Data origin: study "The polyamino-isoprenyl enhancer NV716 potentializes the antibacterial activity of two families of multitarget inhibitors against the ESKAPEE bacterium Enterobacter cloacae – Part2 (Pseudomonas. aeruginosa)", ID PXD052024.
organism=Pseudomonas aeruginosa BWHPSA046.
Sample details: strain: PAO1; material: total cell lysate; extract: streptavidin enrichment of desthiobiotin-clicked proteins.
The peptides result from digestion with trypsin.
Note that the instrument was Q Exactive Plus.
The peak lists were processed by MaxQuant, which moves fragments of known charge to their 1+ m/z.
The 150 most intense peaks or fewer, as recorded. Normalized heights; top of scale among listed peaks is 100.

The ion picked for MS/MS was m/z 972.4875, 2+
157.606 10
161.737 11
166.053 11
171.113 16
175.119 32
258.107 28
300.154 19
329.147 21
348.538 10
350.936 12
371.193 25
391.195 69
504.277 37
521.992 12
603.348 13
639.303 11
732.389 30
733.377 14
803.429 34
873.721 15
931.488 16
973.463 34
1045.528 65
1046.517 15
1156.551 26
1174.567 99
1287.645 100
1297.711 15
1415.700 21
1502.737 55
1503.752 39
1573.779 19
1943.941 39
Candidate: LGEAASQLENQAEVISER
Conf.: very high
Modifications: none | Calculated monoisotopic mass: 1942.9596 Da | Intensity explained: 80% | Bonds covered: 15 of 17 | Residues whose order the peaks leave open: L1-G2, S16-E17
Assignments: 171.113 -> b2, 175.119 -> y1, 258.107 -> internal GEA, 300.154 -> b3, 329.147 -> internal QAE, 371.193 -> b4, 391.195 -> y3, 504.277 -> y4, 603.348 -> y5, 639.303 -> b7-H2O, 732.389 -> y6, 803.429 -> y7, 931.488 -> y8, 1045.528 -> y9, 1156.551 -> y10-H2O, 1174.567 -> y10, 1287.645 -> y11, 1415.700 -> y12, 1502.737 -> y13, 1503.752 -> y13 iso1, 1573.779 -> y14